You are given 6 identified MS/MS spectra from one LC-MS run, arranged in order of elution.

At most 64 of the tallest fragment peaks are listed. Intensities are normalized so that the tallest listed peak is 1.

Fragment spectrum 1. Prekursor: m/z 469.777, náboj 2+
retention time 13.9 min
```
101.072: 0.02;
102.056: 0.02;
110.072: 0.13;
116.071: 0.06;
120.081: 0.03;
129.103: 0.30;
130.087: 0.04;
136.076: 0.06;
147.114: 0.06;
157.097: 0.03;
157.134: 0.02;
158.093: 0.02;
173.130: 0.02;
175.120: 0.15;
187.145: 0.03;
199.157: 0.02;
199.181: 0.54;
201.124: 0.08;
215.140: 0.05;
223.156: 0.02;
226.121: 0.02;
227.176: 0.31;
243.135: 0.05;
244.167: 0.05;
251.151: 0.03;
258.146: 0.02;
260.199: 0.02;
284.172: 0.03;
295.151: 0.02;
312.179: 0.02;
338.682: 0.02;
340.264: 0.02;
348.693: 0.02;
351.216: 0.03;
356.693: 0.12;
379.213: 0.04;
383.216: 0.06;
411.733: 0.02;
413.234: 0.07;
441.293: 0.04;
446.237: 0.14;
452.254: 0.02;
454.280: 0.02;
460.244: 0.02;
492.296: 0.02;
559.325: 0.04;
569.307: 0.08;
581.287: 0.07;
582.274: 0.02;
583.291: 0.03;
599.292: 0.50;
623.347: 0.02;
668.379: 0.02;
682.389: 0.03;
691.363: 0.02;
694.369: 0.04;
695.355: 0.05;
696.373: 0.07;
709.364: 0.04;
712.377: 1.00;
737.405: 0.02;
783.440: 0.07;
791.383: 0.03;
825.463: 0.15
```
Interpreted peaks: 175.120 = y1 +R | 312.179 = y2 +H | 383.216 = y3 +A | 599.292 = y5 +ES | 712.377 = y6 +L | 356.693 = y6++ | 825.463 = y7 +L | 413.234 = y7++ | 227.176 = b2 +LL | 340.264 = b3 +L | 158.093 = y1-NH3 | 295.151 = y2-NH3 | 581.287 = y5-H2O | 694.369 = y6-H2O | 695.355 = y6-NH3 | 199.181 = a2 | 215.140 = int LE-CO | 243.135 = int LE | 102.056 = imm. E | 110.072 = imm. H
Candidate: LLLESAHR (prob. 99%)

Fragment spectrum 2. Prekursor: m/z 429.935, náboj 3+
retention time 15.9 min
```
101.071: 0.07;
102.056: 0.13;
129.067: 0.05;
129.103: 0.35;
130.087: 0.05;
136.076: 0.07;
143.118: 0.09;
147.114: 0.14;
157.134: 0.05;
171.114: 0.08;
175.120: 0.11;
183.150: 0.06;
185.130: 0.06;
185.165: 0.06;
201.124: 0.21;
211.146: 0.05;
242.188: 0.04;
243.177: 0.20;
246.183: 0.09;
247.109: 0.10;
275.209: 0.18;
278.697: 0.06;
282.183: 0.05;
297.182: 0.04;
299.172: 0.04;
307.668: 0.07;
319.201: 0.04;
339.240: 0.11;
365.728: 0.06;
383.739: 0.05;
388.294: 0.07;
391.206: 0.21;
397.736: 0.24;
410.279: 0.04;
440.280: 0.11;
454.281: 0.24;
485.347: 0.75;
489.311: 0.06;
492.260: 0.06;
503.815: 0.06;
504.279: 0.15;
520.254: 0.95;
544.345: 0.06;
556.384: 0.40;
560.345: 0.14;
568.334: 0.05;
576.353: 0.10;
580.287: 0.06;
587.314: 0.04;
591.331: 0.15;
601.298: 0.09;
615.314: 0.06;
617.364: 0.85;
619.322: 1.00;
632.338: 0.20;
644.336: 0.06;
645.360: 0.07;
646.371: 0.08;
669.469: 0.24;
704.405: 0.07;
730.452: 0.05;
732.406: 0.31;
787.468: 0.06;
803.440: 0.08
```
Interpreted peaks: 147.114 = y1 +K | 275.209 = y2 +K | 388.294 = y3 +L | 485.347 = y4 +P | 243.177 = y4++ | 556.384 = y5 +A | 278.697 = y5++ | 669.469 = y6 +L | 520.254 = b4 | 619.322 = b5 +V | 732.406 = b6 +L | 803.440 = b7 +A | 129.103 = y1-H2O | 130.087 = y1-NH3 | 492.260 = a4 | 591.331 = a5 | 157.134 = int LA-CO | 183.150 = int PL-CO | 185.130 = int LA | 211.146 = int PL | 242.188 = int LK | 282.183 = int LAP | 339.240 = int PLK | 410.279 = int APLK | 102.056 = imm. E | 136.076 = imm. Y
Candidate: RAYEVLAPLKK (prob. 99%)
Looks chimeric with: AGIGGALTAK, charge 2, m/z 429.76; its peaks: 129.067 = b2 | 299.172 = b4 | 319.201 = y3 | 560.345 = y6 | 617.364 = y7 | 730.452 = y8 | 787.468 = y9

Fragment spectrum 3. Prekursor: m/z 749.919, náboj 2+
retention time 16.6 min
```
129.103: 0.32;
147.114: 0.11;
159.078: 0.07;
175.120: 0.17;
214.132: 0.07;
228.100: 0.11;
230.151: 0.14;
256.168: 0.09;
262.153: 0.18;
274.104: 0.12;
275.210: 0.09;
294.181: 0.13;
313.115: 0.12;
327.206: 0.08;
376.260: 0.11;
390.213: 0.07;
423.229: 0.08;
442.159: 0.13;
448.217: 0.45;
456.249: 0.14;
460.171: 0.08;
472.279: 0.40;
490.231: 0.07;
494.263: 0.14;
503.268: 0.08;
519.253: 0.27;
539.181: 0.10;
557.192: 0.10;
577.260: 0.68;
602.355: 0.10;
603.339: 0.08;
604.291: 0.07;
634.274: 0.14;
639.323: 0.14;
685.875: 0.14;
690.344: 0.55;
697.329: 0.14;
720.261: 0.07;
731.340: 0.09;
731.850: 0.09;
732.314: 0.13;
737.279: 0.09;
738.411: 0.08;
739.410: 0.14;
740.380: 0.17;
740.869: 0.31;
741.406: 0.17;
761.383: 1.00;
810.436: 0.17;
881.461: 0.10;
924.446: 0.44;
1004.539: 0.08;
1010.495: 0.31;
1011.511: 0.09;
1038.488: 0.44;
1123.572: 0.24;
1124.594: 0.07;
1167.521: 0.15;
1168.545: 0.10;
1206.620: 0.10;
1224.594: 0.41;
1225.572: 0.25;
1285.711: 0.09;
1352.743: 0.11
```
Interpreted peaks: 147.114 = y1 +K | 275.210 = y2 +K | 376.260 = y3 +T | 1285.711 = y12 | 214.132 = b2 +GR | 697.329 = b7 | 881.461 = b9 +IA | 1010.495 = b10 +E | 1123.572 = b11 +L | 1352.743 = b13 +TK | 129.103 = y1-H2O | 1206.620 = b12-H2O | 604.291 = b12-NH3++ | 741.406 = precursor-NH3++
Candidate: GRPAEADIAELTKK (prob. 90%)
Looks chimeric with: DGTGENYAIEGESR, charge 2, m/z 749.33; its peaks: 175.120 = y1 | 262.153 = y2 | 274.104 = b3 | 448.217 = y4 | 460.171 = b5 | 577.260 = y5 | 690.344 = y6 | 737.279 = b7 | 761.383 = y7 | 924.446 = y8 | 1038.488 = y9

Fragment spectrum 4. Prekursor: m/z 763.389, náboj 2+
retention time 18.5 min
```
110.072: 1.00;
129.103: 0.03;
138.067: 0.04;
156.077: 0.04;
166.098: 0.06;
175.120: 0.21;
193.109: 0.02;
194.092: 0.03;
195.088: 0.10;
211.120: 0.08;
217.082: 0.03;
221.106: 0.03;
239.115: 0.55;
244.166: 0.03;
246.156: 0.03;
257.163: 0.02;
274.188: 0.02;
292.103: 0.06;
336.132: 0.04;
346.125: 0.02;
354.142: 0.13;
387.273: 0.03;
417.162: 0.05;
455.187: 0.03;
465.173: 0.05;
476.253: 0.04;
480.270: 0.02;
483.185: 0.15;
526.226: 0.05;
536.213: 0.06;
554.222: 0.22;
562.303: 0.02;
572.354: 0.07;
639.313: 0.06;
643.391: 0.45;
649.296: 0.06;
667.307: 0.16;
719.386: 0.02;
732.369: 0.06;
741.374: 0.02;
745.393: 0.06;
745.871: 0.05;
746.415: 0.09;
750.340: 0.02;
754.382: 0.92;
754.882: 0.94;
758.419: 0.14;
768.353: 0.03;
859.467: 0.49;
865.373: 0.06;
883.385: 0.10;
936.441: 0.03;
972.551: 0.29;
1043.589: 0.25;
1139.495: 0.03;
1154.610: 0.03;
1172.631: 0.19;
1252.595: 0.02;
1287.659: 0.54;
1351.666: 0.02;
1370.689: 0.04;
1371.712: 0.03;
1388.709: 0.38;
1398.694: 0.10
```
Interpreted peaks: 175.120 = y1 +R | 274.188 = y2 +V | 387.273 = y3 +I | 572.354 = y5 +GQ | 643.391 = y6 +A | 758.419 = y7 +D | 859.467 = y8 +T | 972.551 = y9 +I | 1043.589 = y10 +A | 1172.631 = y11 +E | 1287.659 = y12 +D | 1388.709 = y13 +T | 239.115 = b2 +HT | 354.142 = b3 +D | 483.185 = b4 +E | 554.222 = b5 +A | 667.307 = b6 +I | 768.353 = b7 +T | 883.385 = b8 +D | 1139.495 = b11 +AGQ | 1252.595 = b12 +I | 1351.666 = b13 +V | 257.163 = y2-NH3 | 1154.610 = y11-H2O | 1370.689 = y13-H2O | 221.106 = b2-H2O | 336.132 = b3-H2O | 465.173 = b4-H2O | 536.213 = b5-H2O | 649.296 = b6-H2O | 750.340 = b7-H2O | 865.373 = b8-H2O | 211.120 = a2 | 455.187 = a4 | 526.226 = a5 | 639.313 = a6 | 754.382 = precursor-H2O++ | 217.082 = int TD | 346.125 = int TDE | 417.162 = int TDEA | 110.072 = imm. H | 754.882 = precursor-H2O++ isotope
Candidate: HTDEAITDAGQIVR (prob. 99%)

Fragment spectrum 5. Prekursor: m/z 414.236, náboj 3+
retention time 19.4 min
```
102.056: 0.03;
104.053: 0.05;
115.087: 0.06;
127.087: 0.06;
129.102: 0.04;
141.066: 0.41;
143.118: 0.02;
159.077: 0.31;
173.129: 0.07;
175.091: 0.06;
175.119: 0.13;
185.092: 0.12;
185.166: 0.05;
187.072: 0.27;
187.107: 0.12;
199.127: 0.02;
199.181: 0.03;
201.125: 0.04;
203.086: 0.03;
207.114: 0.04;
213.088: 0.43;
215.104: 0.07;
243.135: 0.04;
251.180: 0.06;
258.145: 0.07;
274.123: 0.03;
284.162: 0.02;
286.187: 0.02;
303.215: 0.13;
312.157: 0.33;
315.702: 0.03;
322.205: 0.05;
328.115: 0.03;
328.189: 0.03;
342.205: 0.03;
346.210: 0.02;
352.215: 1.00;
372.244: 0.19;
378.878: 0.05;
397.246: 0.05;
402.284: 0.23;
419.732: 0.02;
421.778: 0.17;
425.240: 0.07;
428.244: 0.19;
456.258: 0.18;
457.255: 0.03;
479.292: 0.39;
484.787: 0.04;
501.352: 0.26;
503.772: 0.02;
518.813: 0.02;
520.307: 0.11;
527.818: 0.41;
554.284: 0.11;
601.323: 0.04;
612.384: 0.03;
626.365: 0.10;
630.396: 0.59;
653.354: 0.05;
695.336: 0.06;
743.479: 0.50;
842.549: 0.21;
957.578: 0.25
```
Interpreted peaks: 175.119 = y1 +R | 303.215 = y2 +K | 402.284 = y3 +V | 501.352 = y4 +V | 251.180 = y4++ | 630.396 = y5 +E | 315.702 = y5++ | 743.479 = y6 +I | 372.244 = y6++ | 842.549 = y7 +V | 421.778 = y7++ | 957.578 = y8 +D | 479.292 = y8++ | 527.818 = y9++ +P | 352.215 = y9+++ | 187.072 = b2 +AD | 286.187 = y2-NH3 | 612.384 = y5-H2O | 518.813 = y9-H2O++ | 159.077 = a2 | 185.092 = int DP-CO | 187.107 = int DV-CO | 213.088 = int DP | 215.104 = int DV | 243.135 = int IE | 312.157 = int PDV | 328.115 = int DPD | 328.189 = int DVI | 342.205 = int VIE | 425.240 = int PDVI | 554.284 = int PDVIE | 653.354 = int PDVIEV | 102.056 = imm. E
Candidate: ADPDVIEVVKR (prob. 99%)

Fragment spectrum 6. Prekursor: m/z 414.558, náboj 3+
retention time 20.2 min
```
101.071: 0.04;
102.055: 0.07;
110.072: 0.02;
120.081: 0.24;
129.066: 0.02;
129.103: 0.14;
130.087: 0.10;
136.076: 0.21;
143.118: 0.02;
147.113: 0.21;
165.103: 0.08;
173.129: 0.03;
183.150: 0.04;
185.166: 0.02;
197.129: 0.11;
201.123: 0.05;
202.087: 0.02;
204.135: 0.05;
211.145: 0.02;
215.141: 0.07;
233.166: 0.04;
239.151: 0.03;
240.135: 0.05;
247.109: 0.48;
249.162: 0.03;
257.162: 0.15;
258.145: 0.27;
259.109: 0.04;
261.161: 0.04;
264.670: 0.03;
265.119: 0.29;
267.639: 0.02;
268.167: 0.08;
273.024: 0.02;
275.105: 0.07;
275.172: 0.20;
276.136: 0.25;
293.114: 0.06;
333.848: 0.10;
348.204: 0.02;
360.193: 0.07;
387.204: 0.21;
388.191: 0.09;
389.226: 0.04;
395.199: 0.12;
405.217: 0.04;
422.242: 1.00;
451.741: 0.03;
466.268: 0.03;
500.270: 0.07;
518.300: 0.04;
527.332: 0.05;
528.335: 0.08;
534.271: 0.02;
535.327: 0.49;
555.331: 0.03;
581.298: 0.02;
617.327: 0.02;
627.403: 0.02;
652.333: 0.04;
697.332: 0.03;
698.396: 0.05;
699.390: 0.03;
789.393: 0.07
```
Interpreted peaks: 147.113 = y1 +K | 204.135 = y2 +G | 466.268 = y4 +YV | 581.298 = y5 +D | 652.333 = y6 +A | 789.393 = y7 +H | 395.199 = y7++ | 451.741 = y8++ +I | 500.270 = y9++ +P | 333.848 = y9+++ | 129.103 = y1-H2O | 130.087 = y1-NH3 | 102.055 = a1 | 215.141 = a2 | 110.072 = imm. H | 136.076 = imm. Y
Candidate: ELPIHADYVGK (prob. 99%)

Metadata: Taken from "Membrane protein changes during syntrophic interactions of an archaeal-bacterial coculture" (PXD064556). The study covers Nitratidesulfovibrio vulgaris str. Hildenborough and Methanococcus maripaludis S2. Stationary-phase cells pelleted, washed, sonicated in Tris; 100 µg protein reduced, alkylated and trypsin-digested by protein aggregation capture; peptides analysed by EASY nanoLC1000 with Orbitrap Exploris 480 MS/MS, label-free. Experimental condition: material: whole cells; medium: CCMA medium, anaerobic, 37 °C; time: stationary phase. Protease used: trypsin. Recorded with HCD fragmentation (instrument: Orbitrap Exploris 480).